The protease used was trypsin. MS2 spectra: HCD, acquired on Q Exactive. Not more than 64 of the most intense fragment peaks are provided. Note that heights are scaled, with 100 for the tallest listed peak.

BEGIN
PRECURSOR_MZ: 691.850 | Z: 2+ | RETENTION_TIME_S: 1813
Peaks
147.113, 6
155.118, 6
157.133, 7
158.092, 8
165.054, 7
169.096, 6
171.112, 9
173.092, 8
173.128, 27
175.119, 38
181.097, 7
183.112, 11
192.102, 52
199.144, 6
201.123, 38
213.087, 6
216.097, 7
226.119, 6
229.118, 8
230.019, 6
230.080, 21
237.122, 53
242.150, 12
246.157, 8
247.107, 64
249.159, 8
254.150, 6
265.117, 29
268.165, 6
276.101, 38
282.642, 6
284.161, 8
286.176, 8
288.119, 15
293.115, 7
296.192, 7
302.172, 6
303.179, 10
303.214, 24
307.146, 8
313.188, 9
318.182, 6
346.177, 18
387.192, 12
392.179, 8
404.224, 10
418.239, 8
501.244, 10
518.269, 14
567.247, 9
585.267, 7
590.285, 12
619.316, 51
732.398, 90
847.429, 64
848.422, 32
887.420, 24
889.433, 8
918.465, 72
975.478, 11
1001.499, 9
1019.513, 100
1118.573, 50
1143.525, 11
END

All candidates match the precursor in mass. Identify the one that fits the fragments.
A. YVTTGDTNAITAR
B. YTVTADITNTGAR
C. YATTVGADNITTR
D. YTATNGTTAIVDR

B, namely YTVTADITNTGAR.

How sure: 99%
Peak identities: 1019.513 (y10), 732.398 (y7), 918.465 (y9), 247.107 (b2-H2O), 847.429 (y8), 237.122 (a2), 619.316 (y6), 1118.573 (y11), 175.119 (y1), 201.123 (internal-TV), 265.117 (b2), 173.128 (internal-TV-CO), 346.177 (b3-H2O), 288.119 (internal-TAD), 518.269 (y5), 387.192 (y4-NH3), 183.112 (internal-TV-H2O), 303.179 (y3), 404.224 (y4), 501.244 (y5-NH3), 1001.499 (y10-H2O), 173.092 (internal-TA), 158.092 (y1-NH3), 229.118 (internal-DI), 284.161 (internal-TVT-H2O), 246.157 (y2), 216.097 (internal-TN), 302.172 (internal-TVT)